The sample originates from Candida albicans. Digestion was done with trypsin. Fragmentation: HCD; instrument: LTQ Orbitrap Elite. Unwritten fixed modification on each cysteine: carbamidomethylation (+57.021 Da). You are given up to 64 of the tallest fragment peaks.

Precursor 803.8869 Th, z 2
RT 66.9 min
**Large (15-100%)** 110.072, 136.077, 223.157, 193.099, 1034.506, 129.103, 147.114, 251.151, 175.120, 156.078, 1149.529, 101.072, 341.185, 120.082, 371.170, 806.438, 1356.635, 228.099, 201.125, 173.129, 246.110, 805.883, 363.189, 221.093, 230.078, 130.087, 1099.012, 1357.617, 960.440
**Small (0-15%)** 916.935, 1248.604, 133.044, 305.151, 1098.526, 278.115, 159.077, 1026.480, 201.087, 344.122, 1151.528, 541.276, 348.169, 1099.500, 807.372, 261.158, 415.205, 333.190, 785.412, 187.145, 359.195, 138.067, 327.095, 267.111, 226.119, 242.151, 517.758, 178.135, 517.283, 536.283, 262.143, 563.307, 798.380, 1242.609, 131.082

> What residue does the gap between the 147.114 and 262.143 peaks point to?
The separation is 115.029, consistent with aspartate (D) at residue mass 115.027.

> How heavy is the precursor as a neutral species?
Take the m/z, subtract 1.00728, multiply what remains by 2, and you get 1605.759 Da.

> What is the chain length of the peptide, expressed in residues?
The peptide has 14 residues.

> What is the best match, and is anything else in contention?
HIDGLTYDESLTDK (confidence 99%)

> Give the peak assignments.
110.072 (imm. H), 129.103 (y1-H2O), 130.087 (y1-NH3), 136.077 (imm. Y), 147.114 (y1), 223.157 (a2), 251.151 (b2), 262.143 (y2), 348.169 (b3-H2O), 363.189 (y3), 536.283 (b5), 563.307 (y5), 807.372 (y7), 1356.635 (y12)

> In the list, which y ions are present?
y1, y2, y3, y5, y7 and y12.

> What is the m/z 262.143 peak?
The identity of the m/z 262.143 peak is y2: the last 2 residues (DK), charge 1+.